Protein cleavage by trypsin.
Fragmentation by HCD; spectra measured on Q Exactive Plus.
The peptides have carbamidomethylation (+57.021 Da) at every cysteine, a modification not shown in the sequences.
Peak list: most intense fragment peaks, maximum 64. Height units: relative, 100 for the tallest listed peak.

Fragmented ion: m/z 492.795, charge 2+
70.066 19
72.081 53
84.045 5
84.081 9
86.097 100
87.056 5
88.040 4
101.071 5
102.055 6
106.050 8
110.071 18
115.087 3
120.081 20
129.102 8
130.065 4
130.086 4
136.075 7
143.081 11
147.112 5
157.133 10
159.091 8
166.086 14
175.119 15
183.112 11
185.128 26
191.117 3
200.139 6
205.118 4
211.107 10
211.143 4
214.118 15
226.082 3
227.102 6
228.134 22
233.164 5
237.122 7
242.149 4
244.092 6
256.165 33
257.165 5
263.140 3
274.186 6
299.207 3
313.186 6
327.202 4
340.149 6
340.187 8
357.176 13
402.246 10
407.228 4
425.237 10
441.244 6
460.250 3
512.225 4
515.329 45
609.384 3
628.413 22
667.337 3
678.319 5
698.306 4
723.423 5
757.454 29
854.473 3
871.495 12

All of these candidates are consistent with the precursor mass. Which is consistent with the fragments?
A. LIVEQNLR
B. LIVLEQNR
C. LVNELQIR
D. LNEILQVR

Candidate D: LNEILQVR. Per candidate, the matched b and y ions number 3 for A, 2 for B, 3 for C and 9 for D.

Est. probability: 99%
Fragment annotation:
ion	m/z
imm. L/I	86.097
imm. V	72.081
y4	515.329
y6	757.454
y5	628.413
b2	228.134
y1	175.119
b3	357.176
y7	871.495
y3	402.246
b2-NH3	211.107
int NE	244.092
a2	200.139
imm. E	102.055
b3-NH3	340.149
y2	274.186
imm. E-H2O	84.045
imm. N	87.056
imm. Q	101.071
int LQ	242.149
y7-NH3	854.473
int NE-H2O	226.082